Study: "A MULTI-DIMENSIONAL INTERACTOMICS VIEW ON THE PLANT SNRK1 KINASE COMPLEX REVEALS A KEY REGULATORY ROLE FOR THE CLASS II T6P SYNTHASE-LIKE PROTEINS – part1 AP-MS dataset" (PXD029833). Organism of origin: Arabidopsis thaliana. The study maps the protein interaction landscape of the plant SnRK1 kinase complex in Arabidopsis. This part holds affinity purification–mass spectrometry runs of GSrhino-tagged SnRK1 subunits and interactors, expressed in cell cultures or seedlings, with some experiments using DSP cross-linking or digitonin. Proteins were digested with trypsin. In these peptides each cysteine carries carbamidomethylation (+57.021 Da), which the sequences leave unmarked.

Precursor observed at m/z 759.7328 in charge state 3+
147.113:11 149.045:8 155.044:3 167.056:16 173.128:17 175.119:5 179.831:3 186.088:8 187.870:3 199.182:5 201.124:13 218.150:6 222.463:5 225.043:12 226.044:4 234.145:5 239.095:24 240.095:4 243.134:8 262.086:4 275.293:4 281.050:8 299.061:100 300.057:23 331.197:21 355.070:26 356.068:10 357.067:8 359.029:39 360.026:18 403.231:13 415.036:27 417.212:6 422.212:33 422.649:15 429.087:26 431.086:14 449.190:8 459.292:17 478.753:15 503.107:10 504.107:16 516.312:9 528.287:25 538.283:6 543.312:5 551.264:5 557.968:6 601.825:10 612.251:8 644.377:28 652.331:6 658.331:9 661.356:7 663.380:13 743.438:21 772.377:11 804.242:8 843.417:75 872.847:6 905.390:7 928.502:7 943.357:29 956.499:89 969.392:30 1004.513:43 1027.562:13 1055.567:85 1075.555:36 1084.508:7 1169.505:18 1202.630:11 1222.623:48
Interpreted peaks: 147.113 -> y1 | 173.128 -> TV-28 internal | 186.088 -> NA internal | 201.124 -> TV internal | 234.145 -> y2 | 262.086 -> CT internal | 331.197 -> y3 | 422.212 -> b7(2+) | 459.292 -> y4 | 478.753 -> b8(2+) | 528.287 -> b9(2+) | 538.283 -> y10(2+) | 543.312 -> b4 | 601.825 -> b10(2+) | 644.377 -> y6 | 658.331 -> b5 | 661.356 -> y12(2+) | 743.438 -> y7 | 772.377 -> b6 | 843.417 -> b7 | 928.502 -> a8 | 956.499 -> b8 | 1004.513 -> y9 | 1055.567 -> b9 | 1075.555 -> y10 | 1202.630 -> b10 | 1222.623 -> y11
Top candidate: RLLCDNALVFACTVGQKPSK
How sure: high, 99%
Calculated monoisotopic mass: 2276.1769 Da
Bond coverage: 14 of 19
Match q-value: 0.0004
Protein match: Probable alpha,alpha-trehalose-phosphate synthase [UDP-forming] 7 (TPS7, Q9LMI0)
Protein's organism: Arabidopsis thaliana
Precursor neutral mass: 2276.177 Da
Order taken from the database: R1-C4, C12-T13, G15-Q16